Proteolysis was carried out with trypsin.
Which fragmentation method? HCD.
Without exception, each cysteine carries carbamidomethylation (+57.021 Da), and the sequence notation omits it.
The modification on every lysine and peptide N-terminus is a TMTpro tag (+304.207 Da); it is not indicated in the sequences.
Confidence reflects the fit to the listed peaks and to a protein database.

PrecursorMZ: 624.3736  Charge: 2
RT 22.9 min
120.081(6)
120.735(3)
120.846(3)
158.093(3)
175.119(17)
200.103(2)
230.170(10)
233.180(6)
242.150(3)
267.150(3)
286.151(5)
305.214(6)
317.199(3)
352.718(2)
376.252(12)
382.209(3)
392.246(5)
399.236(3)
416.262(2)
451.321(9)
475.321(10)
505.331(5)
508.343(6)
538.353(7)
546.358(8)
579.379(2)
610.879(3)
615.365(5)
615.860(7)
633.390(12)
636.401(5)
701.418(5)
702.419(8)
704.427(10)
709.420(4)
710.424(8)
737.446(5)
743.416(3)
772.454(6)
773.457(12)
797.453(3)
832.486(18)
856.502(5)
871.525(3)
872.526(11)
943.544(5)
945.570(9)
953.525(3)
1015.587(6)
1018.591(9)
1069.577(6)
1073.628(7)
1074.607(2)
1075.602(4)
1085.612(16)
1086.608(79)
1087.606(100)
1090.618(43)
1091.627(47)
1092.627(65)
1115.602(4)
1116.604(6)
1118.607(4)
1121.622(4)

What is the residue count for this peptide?
Number of residues: 8.

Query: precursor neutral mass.
Subtract 1.00728 from the m/z and multiply the result by 2: 1246.733 Da.

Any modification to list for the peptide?
Modifications to report: none.

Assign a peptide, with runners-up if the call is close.
1. SLQAQLQR 0.99

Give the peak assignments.
158.093 is y1-NH3+, 175.119 is y1+, 286.151 is y2-NH3+, 305.214 is tag ion, 392.246 is b1+, 399.236 is y3-NH3+, 416.262 is y3+, 505.331 is b2+, 615.860 is p-NH3++, 633.390 is b3+, 704.427 is b4+, 743.416 is y6+, 832.486 is b5+, 856.502 is y7+, 945.570 is b6+, 1073.628 is b7+

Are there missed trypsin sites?
Count: 0.

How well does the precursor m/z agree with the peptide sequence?
By calculation the m/z is 624.3732, which means an error of +0.7 ppm.

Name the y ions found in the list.
y1, y3, y6 and y7.